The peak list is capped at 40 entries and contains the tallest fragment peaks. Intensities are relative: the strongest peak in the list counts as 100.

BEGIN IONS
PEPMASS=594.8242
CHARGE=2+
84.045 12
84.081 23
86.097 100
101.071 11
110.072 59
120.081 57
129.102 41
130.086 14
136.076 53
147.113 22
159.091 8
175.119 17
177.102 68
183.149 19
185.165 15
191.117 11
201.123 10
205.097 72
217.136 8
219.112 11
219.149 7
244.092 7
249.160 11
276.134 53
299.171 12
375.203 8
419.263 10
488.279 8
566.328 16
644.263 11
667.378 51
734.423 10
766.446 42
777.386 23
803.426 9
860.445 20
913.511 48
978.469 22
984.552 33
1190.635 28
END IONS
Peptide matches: {"GFAFVTFGSKK": "99%"}
Formula: C58H85N13O14 | Calculated monoisotopic mass: 1187.6339 Da | Matched intensity: 55% | Bonds covered: 7 of 10 | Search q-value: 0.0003 | Source protein: Serine/arginine-rich splicing factor 2 (NEMVEDRAFT_v1g172093, A7SMB0) | Position in protein: 46-56 | Species: Nematostella vectensis | Order not shown by the fragments: G1-F2, G8-K10
Labelled peaks: 147.113 (y1) | 419.263 (y4) | 566.328 (y5) | 667.378 (y6) | 766.446 (y7) | 913.511 (y8) | 984.552 (y9) | 205.097 (b2) | 276.134 (b3) | 129.102 (y1-H2O) | 130.086 (y1-NH3) | 177.102 (a2) | 191.117 (internal FA-CO) | 201.123 (internal VT) | 219.112 (internal FA) | 84.081 (imm(K-NH3)) | 120.081 (imm(F))

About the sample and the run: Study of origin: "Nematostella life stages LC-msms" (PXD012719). Taxon: Nematostella vectensis. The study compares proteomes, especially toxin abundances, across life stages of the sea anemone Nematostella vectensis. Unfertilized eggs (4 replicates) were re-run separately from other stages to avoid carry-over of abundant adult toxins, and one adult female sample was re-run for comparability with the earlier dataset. Peptides were produced with trypsin as the protease. Source instrument: Q Exactive. Where isotope peaks gave a fragment's charge, it was converted to its singly charged m/z.